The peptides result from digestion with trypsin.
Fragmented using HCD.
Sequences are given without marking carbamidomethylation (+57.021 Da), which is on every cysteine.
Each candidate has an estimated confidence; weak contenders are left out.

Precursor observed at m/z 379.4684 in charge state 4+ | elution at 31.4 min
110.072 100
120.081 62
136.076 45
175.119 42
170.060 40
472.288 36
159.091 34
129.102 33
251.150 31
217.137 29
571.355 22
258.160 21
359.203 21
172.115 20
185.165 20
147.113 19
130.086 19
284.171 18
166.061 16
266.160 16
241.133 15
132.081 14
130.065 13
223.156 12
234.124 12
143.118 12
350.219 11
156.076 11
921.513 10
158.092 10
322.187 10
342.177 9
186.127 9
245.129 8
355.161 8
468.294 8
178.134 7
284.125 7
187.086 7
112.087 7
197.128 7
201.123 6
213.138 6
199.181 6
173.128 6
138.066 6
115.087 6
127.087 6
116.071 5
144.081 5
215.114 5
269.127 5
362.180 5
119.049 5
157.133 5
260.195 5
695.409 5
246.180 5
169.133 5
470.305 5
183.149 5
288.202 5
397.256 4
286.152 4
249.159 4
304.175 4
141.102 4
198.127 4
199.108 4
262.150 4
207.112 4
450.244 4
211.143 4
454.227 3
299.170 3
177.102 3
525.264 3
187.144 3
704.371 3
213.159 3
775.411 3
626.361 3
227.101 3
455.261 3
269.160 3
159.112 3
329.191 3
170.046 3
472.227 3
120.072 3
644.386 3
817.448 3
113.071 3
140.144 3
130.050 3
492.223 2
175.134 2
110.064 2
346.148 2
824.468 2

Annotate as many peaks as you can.
y1 +K (147.113), y2 +H (284.171), y3 +L (397.256), y4 +A (468.294), y7 +GAV (695.409), y8 +E (824.468), y9 +P (921.513), b2 +ML (245.129), y1-H2O (129.102), y1-NH3 (130.086), y2-H2O (266.160), a2 (217.137), internal PEG (284.125), internal GAVA (299.170), internal ALH (322.187), internal VLH (350.219), internal PEGA (355.161), internal PEGAV (454.227), internal PEGAVA (525.264), immonium H (110.072)

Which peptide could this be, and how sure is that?
MLVLHPEGAVALHK (confidence 99%)

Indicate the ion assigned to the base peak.
The ion at m/z 110.072 is immonium H, corresponding to the immonium ion of histidine.

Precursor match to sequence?
m/z calculated: 379.4683. Resulting error: +0.4 ppm.